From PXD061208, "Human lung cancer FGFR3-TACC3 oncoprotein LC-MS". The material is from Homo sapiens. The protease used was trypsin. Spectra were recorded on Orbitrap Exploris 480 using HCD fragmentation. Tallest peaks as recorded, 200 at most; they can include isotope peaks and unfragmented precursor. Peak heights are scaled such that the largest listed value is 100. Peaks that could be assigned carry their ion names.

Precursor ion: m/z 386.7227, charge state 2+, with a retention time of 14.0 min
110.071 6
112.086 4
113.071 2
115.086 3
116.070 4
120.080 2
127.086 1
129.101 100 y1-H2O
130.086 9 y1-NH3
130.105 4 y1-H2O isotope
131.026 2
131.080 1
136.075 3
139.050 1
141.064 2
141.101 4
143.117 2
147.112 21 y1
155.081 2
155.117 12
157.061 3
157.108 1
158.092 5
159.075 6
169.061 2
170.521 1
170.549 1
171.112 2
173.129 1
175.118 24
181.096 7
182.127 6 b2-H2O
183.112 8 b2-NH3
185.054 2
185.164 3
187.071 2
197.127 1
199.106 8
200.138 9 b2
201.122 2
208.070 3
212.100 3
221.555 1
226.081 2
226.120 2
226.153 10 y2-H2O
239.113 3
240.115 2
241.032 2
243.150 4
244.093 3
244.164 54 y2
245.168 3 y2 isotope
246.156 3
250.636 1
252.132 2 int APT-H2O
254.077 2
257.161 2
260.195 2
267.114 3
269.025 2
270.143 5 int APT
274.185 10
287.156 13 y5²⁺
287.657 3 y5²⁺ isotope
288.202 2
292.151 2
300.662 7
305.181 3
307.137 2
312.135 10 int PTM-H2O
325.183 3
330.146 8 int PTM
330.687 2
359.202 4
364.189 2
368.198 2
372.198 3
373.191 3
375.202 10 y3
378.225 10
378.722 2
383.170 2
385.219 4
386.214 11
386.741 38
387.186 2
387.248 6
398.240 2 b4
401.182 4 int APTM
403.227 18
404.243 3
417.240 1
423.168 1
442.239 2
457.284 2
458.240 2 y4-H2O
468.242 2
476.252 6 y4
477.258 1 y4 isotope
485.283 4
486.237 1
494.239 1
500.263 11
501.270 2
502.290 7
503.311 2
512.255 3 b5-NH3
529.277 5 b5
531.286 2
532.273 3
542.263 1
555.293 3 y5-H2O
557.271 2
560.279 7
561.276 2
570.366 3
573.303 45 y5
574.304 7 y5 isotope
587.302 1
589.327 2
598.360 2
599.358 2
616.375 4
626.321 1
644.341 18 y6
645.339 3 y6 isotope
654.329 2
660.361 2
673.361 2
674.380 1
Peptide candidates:
#1 KAPTMPK, 0.90
Modifications: none | Mass error: -0.6 ppm | Explained intensity: 49% | Cleavages seen: 6 of 6 | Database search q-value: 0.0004 | Protein match: Pleiotropic regulator 1 (PLRG1, O43660) | Position in protein: 181-187 | Organism: Homo sapiens | Observed mass: 771.431 Da | Residues whose order the peaks leave open: none